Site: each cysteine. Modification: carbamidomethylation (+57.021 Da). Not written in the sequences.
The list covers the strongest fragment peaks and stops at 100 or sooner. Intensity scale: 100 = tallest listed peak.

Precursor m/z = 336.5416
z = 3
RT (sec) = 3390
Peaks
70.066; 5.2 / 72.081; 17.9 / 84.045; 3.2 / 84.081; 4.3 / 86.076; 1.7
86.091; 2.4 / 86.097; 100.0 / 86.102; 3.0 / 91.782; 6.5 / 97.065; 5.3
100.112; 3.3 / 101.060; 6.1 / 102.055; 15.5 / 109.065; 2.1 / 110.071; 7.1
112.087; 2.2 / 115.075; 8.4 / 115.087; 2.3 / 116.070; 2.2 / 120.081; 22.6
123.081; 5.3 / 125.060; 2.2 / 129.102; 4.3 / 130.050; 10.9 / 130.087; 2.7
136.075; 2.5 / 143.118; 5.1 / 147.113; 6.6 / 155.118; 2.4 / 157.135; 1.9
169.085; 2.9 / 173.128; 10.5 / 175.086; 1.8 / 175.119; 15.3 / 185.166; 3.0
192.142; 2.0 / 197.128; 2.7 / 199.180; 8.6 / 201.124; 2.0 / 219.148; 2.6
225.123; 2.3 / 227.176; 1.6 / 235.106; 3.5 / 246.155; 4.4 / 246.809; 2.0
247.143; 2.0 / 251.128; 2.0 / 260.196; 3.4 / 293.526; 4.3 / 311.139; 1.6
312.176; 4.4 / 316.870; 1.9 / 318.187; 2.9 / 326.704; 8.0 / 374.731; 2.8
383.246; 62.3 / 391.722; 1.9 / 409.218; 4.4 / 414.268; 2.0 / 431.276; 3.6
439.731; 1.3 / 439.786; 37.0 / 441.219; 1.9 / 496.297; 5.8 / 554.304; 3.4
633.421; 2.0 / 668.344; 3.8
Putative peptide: (ac)-SILRIHAR (prob. 0.99)
Precursor mass error: -0.6 ppm
Bond coverage: 6 of 7
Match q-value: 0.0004
Measured neutral mass: 1006.603 Da
Fragment ions:
| m/z | ion |
|---|---|
| 86.10 | imm(L/I) |
| 102.06 | a1 |
| 110.07 | imm(H) |
| 112.09 | imm(R-NH3) |
| 130.05 | b1 |
| 175.12 | y1 |
| 199.18 | IL-CO internal |
| 225.12 | b2-H2O |
| 227.18 | IL internal |
| 246.16 | y2 |
| 293.53 | y7³⁺ |
| 318.19 | y5-NH3²⁺ |
| 326.70 | y5²⁺ |
| 374.73 | y6-NH3²⁺ |
| 383.25 | y6²⁺ |
| 431.28 | y7-NH3²⁺ |
| 439.79 | y7²⁺ |
| 496.30 | y4 |

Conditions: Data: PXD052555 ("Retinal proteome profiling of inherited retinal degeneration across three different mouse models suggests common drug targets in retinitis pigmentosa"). The specimen is from Mus musculus. Sample conditions: material: retina; genotype: wild type; health: healthy; time: postnatal day 38; setting: dark rearing to postnatal day 28, then cyclic light rearing for 9 days; sex: female. The digest was prepared with trypsin. Which instrument and fragmentation? Q Exactive and HCD.